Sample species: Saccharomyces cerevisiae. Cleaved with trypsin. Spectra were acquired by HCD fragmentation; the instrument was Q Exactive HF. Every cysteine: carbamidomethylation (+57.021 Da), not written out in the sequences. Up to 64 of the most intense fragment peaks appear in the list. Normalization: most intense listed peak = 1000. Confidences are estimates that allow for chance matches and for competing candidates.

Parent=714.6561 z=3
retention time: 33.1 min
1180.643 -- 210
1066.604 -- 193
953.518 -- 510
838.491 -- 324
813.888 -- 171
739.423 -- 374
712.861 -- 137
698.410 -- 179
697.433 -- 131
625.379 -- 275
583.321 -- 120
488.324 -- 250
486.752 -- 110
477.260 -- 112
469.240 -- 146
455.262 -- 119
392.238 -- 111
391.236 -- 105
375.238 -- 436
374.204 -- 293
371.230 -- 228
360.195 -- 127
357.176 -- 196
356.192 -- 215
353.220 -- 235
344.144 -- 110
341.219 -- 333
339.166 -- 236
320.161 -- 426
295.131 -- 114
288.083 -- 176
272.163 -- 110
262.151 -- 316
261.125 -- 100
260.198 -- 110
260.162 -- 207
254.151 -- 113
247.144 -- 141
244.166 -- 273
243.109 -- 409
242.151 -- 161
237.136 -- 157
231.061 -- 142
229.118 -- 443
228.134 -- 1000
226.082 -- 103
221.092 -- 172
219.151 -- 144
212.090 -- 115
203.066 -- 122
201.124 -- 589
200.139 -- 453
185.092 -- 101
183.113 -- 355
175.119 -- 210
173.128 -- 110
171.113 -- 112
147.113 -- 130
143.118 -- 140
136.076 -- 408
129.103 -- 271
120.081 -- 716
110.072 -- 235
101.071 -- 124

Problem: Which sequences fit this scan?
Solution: LDDGDSDDENLDVNHIISR (99%)

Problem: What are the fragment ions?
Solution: imm. H at 110.072, y1 at 175.119, a2 at 201.124, b2 at 229.118, y2 at 262.151, int(DDG) at 288.083, int(ENL-H2O) at 339.166, b3 at 344.144, int(ENL) at 357.176, y3 at 375.238, y8 2+ at 477.260, y4 at 488.324, y5 at 625.379, y12 2+ at 712.861, y6 at 739.423, y14 2+ at 813.888, y7 at 838.491, y8 at 953.518, y9 at 1066.604, y10 at 1180.643

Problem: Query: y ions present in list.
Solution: y1, y2, y3, y4, y5, y6, y7, y8, y9, y10, y12 and y14.